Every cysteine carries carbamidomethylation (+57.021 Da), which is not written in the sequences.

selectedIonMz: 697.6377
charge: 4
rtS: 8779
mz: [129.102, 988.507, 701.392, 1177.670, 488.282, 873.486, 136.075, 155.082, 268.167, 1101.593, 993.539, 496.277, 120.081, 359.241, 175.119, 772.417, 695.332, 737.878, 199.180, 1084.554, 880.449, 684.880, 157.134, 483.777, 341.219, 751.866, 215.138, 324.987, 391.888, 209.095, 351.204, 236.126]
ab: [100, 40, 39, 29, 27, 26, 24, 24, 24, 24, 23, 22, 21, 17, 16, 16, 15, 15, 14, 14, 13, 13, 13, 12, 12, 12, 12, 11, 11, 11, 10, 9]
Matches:
1. LLDLSHNSLLALEPGILDTANVEALR, 0.90
Modified residues: none
Molecular formula: C123H207N33O40
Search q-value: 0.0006
Source protein: Vasorin (VASN, Q6EMK4)
Protein positions: 173-198
Termini: one end was not made by the enzyme
Residues whose order the peaks leave open: L1-S8, L10-A11, L12-E13, P14-I16, N21-V22, A24-L25
Identified fragments: 155.082 = internal PG, 175.119 = y1, 199.180 = a2, 268.167 = internal PGI, 351.204 = y6++, 359.241 = y3, 488.282 = y4, 496.277 = internal PGILD, 684.880 = y13++, 701.392 = y6, 772.417 = y7, 873.486 = y8, 880.449 = b8, 988.507 = y9, 993.539 = b9, 1084.554 = y10-NH3, 1101.593 = y10, 1177.670 = b11

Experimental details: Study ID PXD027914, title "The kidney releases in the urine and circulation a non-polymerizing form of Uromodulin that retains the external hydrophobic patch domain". The sample was obtained from Homo sapiens. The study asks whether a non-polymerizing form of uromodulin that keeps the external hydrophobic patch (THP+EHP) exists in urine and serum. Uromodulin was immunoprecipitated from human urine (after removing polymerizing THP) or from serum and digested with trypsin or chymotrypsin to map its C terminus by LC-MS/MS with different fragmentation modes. The sample: material: urine; method: Orbitrap Exploris 480, FAIMS 3 compensation voltages, 180 min gradient. The digestion used trypsin. These are HCD spectra.